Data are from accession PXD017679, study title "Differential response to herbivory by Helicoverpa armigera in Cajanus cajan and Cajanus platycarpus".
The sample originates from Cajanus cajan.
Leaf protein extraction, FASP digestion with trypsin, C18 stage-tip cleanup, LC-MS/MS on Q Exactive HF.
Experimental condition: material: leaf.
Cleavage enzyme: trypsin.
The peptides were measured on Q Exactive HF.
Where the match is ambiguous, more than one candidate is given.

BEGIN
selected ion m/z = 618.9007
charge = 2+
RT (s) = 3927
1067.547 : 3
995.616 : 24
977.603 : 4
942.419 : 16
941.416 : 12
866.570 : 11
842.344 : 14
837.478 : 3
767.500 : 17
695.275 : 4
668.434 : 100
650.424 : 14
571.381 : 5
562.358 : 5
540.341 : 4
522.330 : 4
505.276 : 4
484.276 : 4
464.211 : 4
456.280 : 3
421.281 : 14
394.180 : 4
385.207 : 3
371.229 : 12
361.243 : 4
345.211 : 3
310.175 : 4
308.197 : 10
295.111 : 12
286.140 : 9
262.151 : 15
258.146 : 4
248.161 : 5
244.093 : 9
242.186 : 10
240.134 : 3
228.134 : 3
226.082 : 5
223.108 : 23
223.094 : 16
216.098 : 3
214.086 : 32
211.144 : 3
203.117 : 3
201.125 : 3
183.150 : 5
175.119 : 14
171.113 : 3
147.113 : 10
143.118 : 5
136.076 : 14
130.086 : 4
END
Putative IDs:
1. IKEVVPPILTK | 0.99
Modifications: none
Formula: C59H105N13O15
Theoretical neutral mass: 1235.7853 Da
Mass error: +1.2 ppm
Intensity explained: 52%
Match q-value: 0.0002
From protein: Citrate synthase (KK1_014608, A0A151SWK2)
Species: Cajanus cajan
Fragment matches:
y1-NH3: 130.086
y1: 147.113
internal PI-CO: 183.150
internal PI: 211.144
internal KE-H2O: 240.134
b2: 242.186
y2: 248.161
internal KE: 258.146
internal PPI: 308.197
y3: 361.243
b3: 371.229
internal PPIL: 421.281
internal KEVV: 456.280
internal PPILT: 522.330
y10++: 562.358
y5: 571.381
y6-H2O: 650.424
y6: 668.434
y7: 767.500
y8: 866.570
y9-H2O: 977.603
y9: 995.616